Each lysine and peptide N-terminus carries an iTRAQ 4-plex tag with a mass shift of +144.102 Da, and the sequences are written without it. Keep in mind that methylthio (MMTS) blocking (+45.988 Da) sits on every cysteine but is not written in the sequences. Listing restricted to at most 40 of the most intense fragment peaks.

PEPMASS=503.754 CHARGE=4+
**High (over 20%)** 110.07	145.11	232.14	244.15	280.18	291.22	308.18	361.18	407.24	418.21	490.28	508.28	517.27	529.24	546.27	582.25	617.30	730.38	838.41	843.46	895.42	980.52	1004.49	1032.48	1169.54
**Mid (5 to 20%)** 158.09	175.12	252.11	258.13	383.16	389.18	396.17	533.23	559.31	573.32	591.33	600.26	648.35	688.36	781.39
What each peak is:
110.07: imm. H
418.21: y4+
308.18: b1+
617.30: y6+
490.28: b3-H2O+
529.24: y5-NH3+
895.42: b8+
407.24: b2+
730.38: y7+
232.14: y2+
843.46: y8+
1032.48: b9+
361.18: y3+
1004.49: a9+
280.18: a1+
546.27: y5+
508.28: b3+
838.41: b7+
1169.54: b10+
980.52: y9+
158.09: y1-NH3+
781.39: b6+
591.33: b4-H2O+
648.35: b5-H2O+
175.12: y1+
600.26: y6-NH3+
Rank 1: YVTTGDGGHHLIAQGEGR
Assignment confidence: confident
Other possibilities: none in contention
Modified residues: only the fixed ones
Calculated monoisotopic mass: 2010.9993 Da
Share of listed intensity explained: 76%
Backbone bonds with an ion: 15 of 17
Source protein: Lon protease (lon-2, B7J6T4)
Residues: 90-107
Taxon: Acidithiobacillus ferrooxidans
Neutral mass: 2010.987 Da

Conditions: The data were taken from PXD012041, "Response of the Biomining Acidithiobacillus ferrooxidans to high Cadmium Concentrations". The specimen is from Acidithiobacillus ferrooxidans ATCC 53993. The sample: strain: ATCC 53993; material: cells; itraq mix: control (114), adapted to 100 mM CdSO4 (115), 60 min shock in 75 mM CdSO4 (116). The sample was digested using trypsin. Analysis was carried out on TripleTOF 5600.